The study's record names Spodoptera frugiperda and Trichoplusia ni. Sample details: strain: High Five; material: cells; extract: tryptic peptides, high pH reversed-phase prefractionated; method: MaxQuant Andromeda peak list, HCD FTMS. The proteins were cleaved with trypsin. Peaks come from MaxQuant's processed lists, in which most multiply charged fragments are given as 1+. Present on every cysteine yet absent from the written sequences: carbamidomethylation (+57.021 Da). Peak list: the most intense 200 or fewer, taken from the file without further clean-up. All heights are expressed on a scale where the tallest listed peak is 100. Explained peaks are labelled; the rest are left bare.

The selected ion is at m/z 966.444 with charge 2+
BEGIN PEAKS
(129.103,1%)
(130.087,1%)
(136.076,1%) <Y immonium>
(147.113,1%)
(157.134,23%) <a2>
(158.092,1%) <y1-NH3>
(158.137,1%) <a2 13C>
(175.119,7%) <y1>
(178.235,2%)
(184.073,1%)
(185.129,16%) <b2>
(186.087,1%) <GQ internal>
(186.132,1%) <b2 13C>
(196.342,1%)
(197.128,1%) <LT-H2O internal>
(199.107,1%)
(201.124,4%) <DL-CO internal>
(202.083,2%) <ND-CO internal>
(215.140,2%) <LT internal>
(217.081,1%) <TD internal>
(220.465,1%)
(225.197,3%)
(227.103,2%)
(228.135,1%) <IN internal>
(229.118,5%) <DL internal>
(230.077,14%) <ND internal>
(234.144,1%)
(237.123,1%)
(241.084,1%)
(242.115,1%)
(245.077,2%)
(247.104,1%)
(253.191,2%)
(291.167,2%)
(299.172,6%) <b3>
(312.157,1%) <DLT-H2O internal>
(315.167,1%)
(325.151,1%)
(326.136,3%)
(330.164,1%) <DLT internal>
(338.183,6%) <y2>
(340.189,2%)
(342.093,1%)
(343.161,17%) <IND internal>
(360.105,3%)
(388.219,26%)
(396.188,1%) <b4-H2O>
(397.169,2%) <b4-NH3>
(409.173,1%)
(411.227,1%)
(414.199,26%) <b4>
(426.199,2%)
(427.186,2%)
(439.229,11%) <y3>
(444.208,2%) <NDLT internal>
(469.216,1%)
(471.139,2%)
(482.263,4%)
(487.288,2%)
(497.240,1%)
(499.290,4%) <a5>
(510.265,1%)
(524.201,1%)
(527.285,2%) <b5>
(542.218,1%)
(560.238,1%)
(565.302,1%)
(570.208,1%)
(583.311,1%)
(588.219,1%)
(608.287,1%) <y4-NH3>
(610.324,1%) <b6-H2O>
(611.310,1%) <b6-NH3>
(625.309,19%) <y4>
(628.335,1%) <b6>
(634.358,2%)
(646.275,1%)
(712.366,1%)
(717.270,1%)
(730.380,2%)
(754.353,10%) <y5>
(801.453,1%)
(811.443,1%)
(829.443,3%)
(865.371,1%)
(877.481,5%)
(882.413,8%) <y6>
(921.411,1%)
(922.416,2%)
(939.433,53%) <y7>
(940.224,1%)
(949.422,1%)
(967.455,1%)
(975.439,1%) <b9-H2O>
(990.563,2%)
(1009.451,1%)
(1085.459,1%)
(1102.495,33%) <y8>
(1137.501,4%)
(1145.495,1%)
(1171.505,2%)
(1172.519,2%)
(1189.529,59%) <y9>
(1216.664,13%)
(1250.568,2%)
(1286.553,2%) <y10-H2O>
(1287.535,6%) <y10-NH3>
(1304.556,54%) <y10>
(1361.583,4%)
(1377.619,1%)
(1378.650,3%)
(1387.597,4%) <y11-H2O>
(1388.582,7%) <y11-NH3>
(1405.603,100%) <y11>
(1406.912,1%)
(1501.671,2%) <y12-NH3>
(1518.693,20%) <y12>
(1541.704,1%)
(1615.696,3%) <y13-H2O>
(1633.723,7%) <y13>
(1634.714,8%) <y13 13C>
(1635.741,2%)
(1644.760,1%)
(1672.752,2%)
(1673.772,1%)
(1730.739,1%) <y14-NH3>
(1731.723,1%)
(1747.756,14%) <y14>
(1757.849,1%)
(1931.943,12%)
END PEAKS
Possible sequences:
1) AINDLTDSYGQEWTYR [99%]
Mods: none
Theoretical neutral mass: 1930.8697 Da
Matched intensity: 78%
Bond coverage: 14 of 15
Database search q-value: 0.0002
Measured neutral mass: 1930.873 Da